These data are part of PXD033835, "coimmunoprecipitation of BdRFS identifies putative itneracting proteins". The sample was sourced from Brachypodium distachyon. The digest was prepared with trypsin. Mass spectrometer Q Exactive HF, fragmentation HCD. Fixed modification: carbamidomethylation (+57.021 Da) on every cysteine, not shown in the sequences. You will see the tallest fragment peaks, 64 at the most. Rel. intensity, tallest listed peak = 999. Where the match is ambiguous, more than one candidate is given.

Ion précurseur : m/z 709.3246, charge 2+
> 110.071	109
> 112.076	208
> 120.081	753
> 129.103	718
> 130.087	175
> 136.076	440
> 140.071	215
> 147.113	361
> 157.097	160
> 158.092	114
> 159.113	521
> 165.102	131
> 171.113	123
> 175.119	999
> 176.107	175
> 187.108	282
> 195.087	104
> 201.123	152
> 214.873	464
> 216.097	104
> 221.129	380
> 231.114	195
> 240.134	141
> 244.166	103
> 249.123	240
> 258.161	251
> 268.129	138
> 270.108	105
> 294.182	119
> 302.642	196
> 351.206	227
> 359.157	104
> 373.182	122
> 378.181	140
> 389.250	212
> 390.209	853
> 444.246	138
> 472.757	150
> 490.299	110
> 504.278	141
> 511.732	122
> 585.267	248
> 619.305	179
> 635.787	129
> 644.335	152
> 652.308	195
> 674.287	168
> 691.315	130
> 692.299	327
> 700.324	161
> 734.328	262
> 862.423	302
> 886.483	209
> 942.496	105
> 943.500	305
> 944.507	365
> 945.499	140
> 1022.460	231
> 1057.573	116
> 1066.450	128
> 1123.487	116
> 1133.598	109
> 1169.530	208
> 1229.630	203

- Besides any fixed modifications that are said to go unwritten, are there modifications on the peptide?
  No, there is none to report.

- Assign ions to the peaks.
  Imm-F = 120.081 | y1-NH3 = 158.092 | y1 = 175.119 | a2 = 221.129 | b2-H2O = 231.114 | b2 = 249.123 | y6-NH3(2+) = 359.157 | b3-H2O = 378.181 | y3 = 389.250 | y4 = 504.278 | y8(2+) = 511.732 | y9(2+) = 585.267 | y5 = 619.305 | y10(2+) = 635.787 | prec-H2O(2+) = 700.324 | y6 = 734.328 | y7 = 862.423 | y8 = 1022.460 | y9 = 1169.530

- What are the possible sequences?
  FTFCKDDDTLR (99%)